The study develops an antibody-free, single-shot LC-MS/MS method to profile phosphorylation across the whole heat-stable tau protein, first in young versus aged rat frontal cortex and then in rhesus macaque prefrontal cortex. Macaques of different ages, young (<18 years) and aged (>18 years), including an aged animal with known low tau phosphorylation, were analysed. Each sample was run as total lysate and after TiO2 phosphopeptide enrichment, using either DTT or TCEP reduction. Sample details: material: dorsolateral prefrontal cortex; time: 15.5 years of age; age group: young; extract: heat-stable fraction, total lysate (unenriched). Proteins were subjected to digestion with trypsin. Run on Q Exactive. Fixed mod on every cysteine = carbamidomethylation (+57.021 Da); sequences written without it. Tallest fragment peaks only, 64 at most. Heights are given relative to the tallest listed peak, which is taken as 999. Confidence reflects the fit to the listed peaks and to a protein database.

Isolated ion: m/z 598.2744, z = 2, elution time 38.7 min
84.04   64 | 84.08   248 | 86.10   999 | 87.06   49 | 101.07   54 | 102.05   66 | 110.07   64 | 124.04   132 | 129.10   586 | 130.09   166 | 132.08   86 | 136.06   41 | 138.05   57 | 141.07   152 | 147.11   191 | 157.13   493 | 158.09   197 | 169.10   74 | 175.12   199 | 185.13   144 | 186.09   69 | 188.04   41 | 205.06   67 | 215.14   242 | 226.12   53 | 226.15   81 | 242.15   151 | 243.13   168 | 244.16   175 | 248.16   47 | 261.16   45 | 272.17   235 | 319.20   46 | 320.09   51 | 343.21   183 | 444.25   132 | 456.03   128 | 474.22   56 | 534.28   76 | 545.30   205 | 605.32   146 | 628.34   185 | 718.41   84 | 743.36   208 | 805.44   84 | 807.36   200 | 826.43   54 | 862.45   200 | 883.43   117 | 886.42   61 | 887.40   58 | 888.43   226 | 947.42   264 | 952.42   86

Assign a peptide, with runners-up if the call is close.
  ALGM[Oxidation]DM[Oxidation]TTAPR	very high, 99%

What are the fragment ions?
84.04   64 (unassigned) | 84.08   248 (unassigned) | 86.10   999 (Imm-L/I) | 87.06   49 (unassigned) | 101.07   54 (unassigned) | 102.05   66 (unassigned) | 110.07   64 (unassigned) | 124.04   132 (unassigned) | 129.10   586 (unassigned) | 130.09   166 (unassigned) | 132.08   86 (unassigned) | 136.06   41 (unassigned) | 138.05   57 (unassigned) | 141.07   152 (unassigned) | 147.11   191 (unassigned) | 157.13   493 (a_2) | 158.09   197 (y_1-NH3) | 169.10   74 (unassigned) | 175.12   199 (y_1) | 185.13   144 (b_2) | 186.09   69 (unassigned) | 188.04   41 (unassigned) | 205.06   67 (unassigned) | 215.14   242 (unassigned) | 226.12   53 (unassigned) | 226.15   81 (unassigned) | 242.15   151 (b_3) | 243.13   168 (unassigned) | 244.16   175 (unassigned) | 248.16   47 (unassigned) | 261.16   45 (unassigned) | 272.17   235 (y_2) | 319.20   46 (unassigned) | 320.09   51 (unassigned) | 343.21   183 (y_3) | 444.25   132 (y_4) | 456.03   128 (unassigned) | 474.22   56 (unassigned) | 534.28   76 (unassigned) | 545.30   205 (y_5) | 605.32   146 (unassigned) | 628.34   185 (y_6-CH4SO) | 718.41   84 (unassigned) | 743.36   208 (y_7-CH4SO) | 805.44   84 (unassigned) | 807.36   200 (y_7) | 826.43   54 (unassigned) | 862.45   200 (unassigned) | 883.43   117 (unassigned) | 886.42   61 (unassigned) | 887.40   58 (unassigned) | 888.43   226 (unassigned) | 947.42   264 (y_9-CH4SO) | 952.42   86 (unassigned)

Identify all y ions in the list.
y1, y2, y3, y4, y5 and y7.